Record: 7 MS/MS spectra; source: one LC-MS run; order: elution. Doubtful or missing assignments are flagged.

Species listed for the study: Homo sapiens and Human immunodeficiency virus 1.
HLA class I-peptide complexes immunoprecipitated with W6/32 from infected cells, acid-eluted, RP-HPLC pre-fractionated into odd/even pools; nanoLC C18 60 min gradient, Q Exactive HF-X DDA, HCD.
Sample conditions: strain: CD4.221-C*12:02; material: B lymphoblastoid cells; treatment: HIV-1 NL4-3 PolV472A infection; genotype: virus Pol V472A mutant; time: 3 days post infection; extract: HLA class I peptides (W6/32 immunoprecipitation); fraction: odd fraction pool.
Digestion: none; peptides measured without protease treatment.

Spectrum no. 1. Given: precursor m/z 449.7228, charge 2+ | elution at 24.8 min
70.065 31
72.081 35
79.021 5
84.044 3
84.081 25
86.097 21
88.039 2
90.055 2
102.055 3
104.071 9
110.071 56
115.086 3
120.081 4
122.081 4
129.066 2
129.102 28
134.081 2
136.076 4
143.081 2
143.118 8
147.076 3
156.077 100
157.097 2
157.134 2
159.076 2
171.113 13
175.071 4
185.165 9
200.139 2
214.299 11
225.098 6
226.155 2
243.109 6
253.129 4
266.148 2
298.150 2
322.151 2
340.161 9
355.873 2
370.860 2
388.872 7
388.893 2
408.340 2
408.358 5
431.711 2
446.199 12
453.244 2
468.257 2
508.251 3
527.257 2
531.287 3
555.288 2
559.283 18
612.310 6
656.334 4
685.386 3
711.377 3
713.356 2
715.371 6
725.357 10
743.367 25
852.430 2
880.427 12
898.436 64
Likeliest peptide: SSRDLPSH
Match probability: 0.90
Runners-up: none
From protein: Spliceosome-associated protein CWC15 homolog (CWC15, Q9P013)
Organism: Homo sapiens
Neutral mass: 897.431 Da
Assignments: imm. P = 70.065; imm. L/I = 86.097; imm. D = 88.039; imm. H = 110.071; a2 = 147.076; y1 = 156.077; b2 = 175.071; y2-18 = 225.098; y2 = 243.109; y3-18 = 322.151; y3 = 340.161; b4 = 446.199; y4 = 453.244; a5 = 531.287; b5 = 559.283; b6 = 656.334; a7 = 715.371; b7-18 = 725.357; b7 = 743.367; p = 898.436

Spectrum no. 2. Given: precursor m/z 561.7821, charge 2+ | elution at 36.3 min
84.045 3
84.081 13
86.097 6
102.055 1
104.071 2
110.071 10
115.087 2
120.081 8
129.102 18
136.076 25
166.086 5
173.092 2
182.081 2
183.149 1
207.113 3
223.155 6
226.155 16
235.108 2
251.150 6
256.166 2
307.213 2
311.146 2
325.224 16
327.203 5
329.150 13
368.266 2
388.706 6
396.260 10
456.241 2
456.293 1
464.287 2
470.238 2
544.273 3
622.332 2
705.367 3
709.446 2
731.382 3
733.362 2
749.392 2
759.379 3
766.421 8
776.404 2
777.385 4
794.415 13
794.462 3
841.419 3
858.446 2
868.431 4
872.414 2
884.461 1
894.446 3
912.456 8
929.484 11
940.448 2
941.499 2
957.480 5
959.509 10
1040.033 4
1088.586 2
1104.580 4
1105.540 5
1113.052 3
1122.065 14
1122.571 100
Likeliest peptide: HIKENTAYF
Match probability: 0.85
Runners-up: none
From protein: Dystonin (DST, Q03001)
Organism: Homo sapiens
Neutral mass: 1121.550 Da
Assignments: imm. E-18 = 84.045; imm. K-17 = 84.081; imm. L/I = 86.097; imm. E = 102.055; imm. H = 110.071; imm. F = 120.081; imm. Y = 136.076; y1 = 166.086; a2 = 223.155; b2 = 251.150; y2 = 329.150; b7-18(2+) = 388.706; b8-18(2+) = 470.238; b5 = 622.332; b6-18 = 705.367; a7 = 766.421; b7-18 = 776.404; b7-17 = 777.385; b7 = 794.415; y7 = 872.414; a8 = 929.484; b8-17 = 940.448; b8 = 957.480

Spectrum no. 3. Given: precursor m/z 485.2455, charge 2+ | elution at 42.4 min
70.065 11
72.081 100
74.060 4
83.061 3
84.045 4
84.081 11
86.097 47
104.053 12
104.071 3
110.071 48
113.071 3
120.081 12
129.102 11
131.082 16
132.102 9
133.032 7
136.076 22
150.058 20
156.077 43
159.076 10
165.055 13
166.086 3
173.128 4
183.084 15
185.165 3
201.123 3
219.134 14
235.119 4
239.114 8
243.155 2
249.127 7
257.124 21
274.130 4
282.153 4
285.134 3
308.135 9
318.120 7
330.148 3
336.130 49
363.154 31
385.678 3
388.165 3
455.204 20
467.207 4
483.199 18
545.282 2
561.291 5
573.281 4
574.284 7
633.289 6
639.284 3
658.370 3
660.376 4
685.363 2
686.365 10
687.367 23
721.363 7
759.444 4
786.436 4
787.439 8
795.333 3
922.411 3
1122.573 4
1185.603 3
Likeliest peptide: no reliable match
Neutral mass: 968.476 Da

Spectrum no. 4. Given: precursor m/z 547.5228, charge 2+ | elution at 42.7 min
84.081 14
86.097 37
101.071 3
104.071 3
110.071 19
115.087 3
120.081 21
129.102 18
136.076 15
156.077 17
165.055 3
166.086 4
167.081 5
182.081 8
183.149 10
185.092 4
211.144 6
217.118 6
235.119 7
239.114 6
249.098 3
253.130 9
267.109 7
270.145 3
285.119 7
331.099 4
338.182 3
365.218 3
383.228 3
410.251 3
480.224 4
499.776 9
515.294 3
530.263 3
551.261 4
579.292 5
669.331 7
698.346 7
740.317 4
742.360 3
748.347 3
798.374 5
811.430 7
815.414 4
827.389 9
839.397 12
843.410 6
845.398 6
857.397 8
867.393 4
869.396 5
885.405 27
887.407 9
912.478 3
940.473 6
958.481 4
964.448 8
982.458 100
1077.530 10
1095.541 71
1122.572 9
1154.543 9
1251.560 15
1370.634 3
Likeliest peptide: unknown
Neutral mass: 1093.031 Da
A peptide near this m/z would explain some peaks: LPSELRDEH, charge 2, m/z 548.28; its peaks: y1 = 156.077; b2 = 211.144; y2 = 285.119; y5 = 669.331; y6 = 798.374; b7 = 811.430; y7 = 885.405; b8 = 940.473; y8 = 982.458

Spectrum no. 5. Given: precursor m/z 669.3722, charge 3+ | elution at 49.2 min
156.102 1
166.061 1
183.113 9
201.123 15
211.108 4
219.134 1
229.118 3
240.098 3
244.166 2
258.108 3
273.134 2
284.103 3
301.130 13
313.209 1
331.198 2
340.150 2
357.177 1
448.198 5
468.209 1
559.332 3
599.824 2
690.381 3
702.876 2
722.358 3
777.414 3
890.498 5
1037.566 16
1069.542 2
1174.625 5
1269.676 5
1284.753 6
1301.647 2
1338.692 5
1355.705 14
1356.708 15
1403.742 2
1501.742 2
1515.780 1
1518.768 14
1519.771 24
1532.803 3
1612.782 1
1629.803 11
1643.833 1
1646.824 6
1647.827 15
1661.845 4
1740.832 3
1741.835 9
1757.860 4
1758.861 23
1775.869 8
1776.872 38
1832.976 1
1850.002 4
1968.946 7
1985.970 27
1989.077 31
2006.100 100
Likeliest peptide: RPPGQGEFRALNARLPLN
Match probability: 0.50
Runners-up: none
Neutral mass: 2005.095 Da
Assignments: y2-17 = 229.118; b7 = 722.358; y11 = 1284.753; b14-18 = 1532.803; y17-17 = 1832.976; y17 = 1850.002; p = 2006.100
Apparently also in the isolation window: YHFLSPYVSPK, charge 2, m/z 669.35; its peaks: y2 = 244.166; b2 = 301.130; y3 = 331.198; b3 = 448.198; y6 = 690.381; y7 = 777.414; y8 = 890.498; y9 = 1037.566; y10 = 1174.625

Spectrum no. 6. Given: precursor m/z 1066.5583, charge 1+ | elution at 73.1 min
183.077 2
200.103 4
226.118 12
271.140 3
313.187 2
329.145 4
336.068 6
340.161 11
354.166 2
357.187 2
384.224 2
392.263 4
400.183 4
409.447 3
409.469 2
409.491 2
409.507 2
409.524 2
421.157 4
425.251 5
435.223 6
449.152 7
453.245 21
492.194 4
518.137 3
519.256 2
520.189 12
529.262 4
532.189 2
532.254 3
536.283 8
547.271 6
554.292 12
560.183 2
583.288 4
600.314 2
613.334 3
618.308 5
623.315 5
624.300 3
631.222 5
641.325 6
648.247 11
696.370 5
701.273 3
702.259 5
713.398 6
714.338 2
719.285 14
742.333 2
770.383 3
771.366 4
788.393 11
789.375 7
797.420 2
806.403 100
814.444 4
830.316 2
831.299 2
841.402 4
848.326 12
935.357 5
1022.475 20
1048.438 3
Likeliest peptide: FIPQNLTSF
Match probability: 0.90
Runners-up: none
From protein: Regulator of chromosome condensation (RCC1, P18754)
Organism: Homo sapiens
Neutral mass: 1065.551 Da
Assignments: internal PQN = 340.161; y3 = 354.166; internal IPQN = 453.245; internal PQNLT = 554.292; b5-17 = 583.288; b5 = 600.314; internal PQNLTS = 641.325; b6-17 = 696.370; b6 = 713.398; y7-18 = 788.393; y7-17 = 789.375; b7-17 = 797.420; y7 = 806.403; b7 = 814.444

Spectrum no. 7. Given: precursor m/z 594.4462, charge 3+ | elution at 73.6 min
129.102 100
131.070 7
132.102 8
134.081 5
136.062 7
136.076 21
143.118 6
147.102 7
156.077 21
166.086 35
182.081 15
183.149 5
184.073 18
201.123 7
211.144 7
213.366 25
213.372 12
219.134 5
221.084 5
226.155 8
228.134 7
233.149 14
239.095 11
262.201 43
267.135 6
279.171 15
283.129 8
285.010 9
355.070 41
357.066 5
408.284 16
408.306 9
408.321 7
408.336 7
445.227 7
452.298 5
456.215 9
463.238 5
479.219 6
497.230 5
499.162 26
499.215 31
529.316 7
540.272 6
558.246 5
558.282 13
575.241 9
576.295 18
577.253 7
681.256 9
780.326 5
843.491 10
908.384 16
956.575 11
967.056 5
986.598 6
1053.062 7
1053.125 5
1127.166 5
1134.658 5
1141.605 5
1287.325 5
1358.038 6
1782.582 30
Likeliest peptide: no reliable match
Neutral mass: 1780.317 Da